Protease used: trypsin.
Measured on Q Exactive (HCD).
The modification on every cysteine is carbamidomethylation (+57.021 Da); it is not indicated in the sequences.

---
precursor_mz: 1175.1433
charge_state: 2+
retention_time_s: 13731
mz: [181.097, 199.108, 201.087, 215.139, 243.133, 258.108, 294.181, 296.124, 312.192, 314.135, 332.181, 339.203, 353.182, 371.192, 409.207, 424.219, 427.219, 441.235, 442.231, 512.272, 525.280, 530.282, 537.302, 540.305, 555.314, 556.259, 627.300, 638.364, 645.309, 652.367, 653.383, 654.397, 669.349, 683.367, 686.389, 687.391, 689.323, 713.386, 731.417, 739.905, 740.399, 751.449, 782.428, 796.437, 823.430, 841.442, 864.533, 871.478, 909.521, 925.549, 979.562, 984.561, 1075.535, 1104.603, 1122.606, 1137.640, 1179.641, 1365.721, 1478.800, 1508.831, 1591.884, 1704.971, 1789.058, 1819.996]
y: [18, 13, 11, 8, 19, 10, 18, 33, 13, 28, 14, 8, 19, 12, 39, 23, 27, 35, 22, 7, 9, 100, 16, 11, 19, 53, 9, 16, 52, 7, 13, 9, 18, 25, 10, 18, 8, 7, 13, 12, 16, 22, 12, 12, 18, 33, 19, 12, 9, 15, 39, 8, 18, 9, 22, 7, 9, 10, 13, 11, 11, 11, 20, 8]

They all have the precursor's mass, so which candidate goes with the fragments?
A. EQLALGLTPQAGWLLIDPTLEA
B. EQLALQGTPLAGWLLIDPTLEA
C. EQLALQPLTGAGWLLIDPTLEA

Option B: EQLALQGTPLAGWLLIDPTLEA. b and y ions with a match: 16 for A, 20 for B and 17 for C.

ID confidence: very strong, 99%
Peak annotations: int TP-18 181.097, int TP 199.108, y2-18 201.087, int TL 215.139, int LE 243.133, b2 258.108, int TPL-18 294.181, int DPT-18 296.124, int TPL 312.192, int DPT 314.135, y3 332.181, int PLAG 339.203, b3-18 353.182, b3 371.192, b4-18 424.219, int IDPT 427.219, int PTLE 441.235, b4 442.231, y5-18 512.272, int PLAGW 525.280, y5 530.282, b5-18 537.302, b5 555.314, y6-18 627.300, int PLAGWL 638.364, y6 645.309, b6 683.367, b7 740.399, b8-18 823.430, b8 841.442, y8 871.478, y9 984.561, b11-18 1104.603, b11 1122.606, b12 1179.641, b13 1365.721, b14 1478.800, y14 1508.831, b15 1591.884, b16 1704.971, b17 1819.996